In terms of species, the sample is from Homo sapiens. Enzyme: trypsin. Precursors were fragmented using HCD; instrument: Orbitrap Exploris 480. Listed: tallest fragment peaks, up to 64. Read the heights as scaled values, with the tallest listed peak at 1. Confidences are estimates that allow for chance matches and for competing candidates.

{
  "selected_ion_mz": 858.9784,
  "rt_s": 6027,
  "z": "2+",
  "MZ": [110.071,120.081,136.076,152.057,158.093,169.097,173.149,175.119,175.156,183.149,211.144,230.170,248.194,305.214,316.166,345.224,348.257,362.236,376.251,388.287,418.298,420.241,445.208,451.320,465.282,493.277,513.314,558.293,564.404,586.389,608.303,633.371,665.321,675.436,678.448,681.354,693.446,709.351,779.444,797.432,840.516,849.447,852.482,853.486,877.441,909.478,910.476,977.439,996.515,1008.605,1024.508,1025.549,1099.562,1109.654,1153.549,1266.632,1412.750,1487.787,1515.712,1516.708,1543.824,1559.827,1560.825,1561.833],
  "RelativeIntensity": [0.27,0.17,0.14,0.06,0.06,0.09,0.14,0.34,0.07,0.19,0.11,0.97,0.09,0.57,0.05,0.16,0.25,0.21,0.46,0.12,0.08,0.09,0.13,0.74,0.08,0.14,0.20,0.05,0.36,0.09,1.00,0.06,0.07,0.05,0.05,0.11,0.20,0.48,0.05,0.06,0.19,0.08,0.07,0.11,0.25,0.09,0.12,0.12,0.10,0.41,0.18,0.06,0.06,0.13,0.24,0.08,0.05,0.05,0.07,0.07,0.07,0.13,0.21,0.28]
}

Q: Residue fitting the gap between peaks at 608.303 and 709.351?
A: The residue mass of threonine (T) is 101.048, which matches the gap of 101.048.

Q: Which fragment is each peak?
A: {"y1 +K(+304.21)": 451.320, "y2 +L": 564.404, "y3 +E": 693.446, "y4 +F": 840.516, "y6 +PA": 1008.605, "y7 +T": 1109.654, "b1 +(+304.21)-G": 362.236, "b2 +M": 493.277, "b3 +D": 608.303, "b4 +T": 709.351, "b6 +PA": 877.441, "b7 +F": 1024.508, "b8 +E": 1153.549, "b9 +L": 1266.632, "y3-H2O": 675.436, "a2": 465.282, "a4": 681.354, "a6": 849.447, "a7": 996.515, "int. PA": 169.097, "int. PAF": 316.166, "int. PAFE": 445.208, "int. PAFEL": 558.293, "imm. F": 120.081, "cleaved tag": 305.214}

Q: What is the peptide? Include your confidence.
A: (+304.21)-GMDTPAFELK(+304.21)
Match confidence: 99%
Close rivals: none in contention

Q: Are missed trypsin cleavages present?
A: Missed sites: 0.

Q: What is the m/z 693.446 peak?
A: m/z 693.446, ion y3, the last 3 residues (ELK), charge 1+.

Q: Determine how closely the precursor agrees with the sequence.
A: Theoretical m/z = 858.9779, thus error = +0.5 ppm.